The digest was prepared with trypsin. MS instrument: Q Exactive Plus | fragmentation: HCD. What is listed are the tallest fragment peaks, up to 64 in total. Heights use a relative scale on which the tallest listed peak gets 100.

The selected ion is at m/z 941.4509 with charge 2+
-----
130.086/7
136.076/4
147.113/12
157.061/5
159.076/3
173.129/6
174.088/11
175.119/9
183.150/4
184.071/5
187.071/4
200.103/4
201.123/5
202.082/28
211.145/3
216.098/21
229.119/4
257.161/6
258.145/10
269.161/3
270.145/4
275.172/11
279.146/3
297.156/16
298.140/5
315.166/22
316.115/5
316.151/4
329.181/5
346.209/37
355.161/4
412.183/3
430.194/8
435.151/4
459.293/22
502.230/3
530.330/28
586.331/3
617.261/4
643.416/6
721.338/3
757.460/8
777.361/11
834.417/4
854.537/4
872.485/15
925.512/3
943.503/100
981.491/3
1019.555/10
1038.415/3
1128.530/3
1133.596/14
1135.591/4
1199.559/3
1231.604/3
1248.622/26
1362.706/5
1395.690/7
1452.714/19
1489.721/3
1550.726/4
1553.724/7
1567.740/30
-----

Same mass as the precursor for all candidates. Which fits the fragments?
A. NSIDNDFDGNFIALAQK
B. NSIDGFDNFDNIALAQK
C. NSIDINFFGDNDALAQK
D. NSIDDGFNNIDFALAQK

It is B, NSIDGFDNFDNIALAQK.

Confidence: confident
Peak assignments:
mz,ion
130.086,y1-NH3
147.113,y1
173.129,int SI-CO
174.088,a2
184.071,b2-H2O
200.103,int AQ
201.123,int SI
202.082,b2
229.119,int ID
257.161,y2-H2O
258.145,y2-NH3
275.172,y2
297.156,b3-H2O
298.140,b3-NH3
315.166,b3
316.151,int SID
329.181,y3-NH3
346.209,y3
412.183,b4-H2O
430.194,b4
435.151,int DGFD
459.293,y4
530.330,y5
617.261,b6-NH3
643.416,y6
757.460,y7
872.485,y8
1019.555,y9
1133.596,y10
1231.604,y11-NH3
1248.622,y11
1395.690,y12
1452.714,y13
1550.726,y14-NH3
1567.740,y14